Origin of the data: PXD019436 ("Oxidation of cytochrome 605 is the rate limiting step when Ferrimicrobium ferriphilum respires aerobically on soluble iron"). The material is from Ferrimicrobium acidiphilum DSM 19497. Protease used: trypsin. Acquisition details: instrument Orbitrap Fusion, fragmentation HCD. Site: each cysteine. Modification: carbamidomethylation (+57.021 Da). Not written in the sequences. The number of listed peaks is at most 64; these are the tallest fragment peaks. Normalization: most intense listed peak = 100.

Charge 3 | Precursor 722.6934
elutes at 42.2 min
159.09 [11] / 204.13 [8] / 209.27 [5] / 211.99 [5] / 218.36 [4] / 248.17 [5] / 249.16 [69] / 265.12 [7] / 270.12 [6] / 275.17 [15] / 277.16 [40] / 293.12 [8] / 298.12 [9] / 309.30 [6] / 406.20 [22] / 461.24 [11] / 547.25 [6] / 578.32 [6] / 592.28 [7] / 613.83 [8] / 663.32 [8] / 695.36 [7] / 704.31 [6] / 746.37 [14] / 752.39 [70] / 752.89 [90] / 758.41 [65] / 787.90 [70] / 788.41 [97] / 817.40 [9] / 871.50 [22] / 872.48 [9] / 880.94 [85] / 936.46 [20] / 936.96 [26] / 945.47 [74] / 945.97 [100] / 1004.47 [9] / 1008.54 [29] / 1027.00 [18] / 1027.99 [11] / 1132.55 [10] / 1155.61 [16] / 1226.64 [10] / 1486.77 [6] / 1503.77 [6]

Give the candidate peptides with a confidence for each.
  LYEWAGGYAFHLPTVADAGK: secure, 99%

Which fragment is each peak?
159.09 (immonium W); 204.13 (y2); 249.16 (a2); 265.12 (int. YE-28); 275.17 (y3); 277.16 (b2); 293.12 (int. YE); 406.20 (b3); 461.24 (y5); 578.32 (y11^2); 592.28 (b4); 613.83 (y12^2); 663.32 (b5); 695.36 (y13^2); 752.39 (y15^2); 752.89 (y15^2 iso1); 758.41 (y8); 787.90 (y16^2); 788.41 (y16^2 iso1); 871.50 (y9); 880.94 (y17^2); 936.46 (y18-18^2); 936.96 (y18-17^2); 945.47 (y18^2); 945.97 (y18^2 iso1); 1008.54 (y10); 1027.00 (y19^2); 1155.61 (y11); 1226.64 (y12); 1503.77 (y15)

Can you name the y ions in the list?
y2, y3, y5, y8, y9, y10, y11, y12, y13, y15, y16, y17, y18 and y19.

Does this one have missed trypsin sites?
Count: 0.

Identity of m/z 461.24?
The peak at m/z 461.24 is y5: the last 5 residues (ADAGK), charge 1+.

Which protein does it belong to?
Uncharacterized protein (FEAC_09450, A0A0D8FVC6), residues 650 to 669.